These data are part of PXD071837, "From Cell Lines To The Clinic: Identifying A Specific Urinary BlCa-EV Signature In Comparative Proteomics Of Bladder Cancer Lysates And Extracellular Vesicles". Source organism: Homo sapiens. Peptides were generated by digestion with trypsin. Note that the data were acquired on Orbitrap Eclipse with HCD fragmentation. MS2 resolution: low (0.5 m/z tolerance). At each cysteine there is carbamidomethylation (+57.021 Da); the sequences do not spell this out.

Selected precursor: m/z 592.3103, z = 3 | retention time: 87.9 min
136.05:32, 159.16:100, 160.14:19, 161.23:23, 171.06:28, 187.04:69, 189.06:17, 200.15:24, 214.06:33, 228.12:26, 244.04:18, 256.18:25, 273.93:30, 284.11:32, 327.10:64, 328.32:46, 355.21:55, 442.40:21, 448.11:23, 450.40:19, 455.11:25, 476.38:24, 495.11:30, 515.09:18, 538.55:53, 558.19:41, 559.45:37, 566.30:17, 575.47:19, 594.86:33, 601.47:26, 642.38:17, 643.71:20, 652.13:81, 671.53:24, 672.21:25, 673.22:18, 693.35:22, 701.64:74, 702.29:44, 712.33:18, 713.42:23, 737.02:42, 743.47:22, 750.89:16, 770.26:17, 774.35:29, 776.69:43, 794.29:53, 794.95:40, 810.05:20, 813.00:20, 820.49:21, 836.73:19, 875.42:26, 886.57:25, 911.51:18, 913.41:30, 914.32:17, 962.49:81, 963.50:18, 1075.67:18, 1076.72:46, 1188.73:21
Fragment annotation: 774.35 (y15++), 810.05 (y16++), 228.12 (b2), 455.11 (b5), 558.19 (b11++), 601.47 (b12++), 693.35 (b14++), 737.02 (b15++), 566.30 (b6-NH3), 200.15 (a2)
Proposed peptide: RAGAVQNTNDSSALSKR, probability 0.50
Measured neutral mass: 1773.909 Da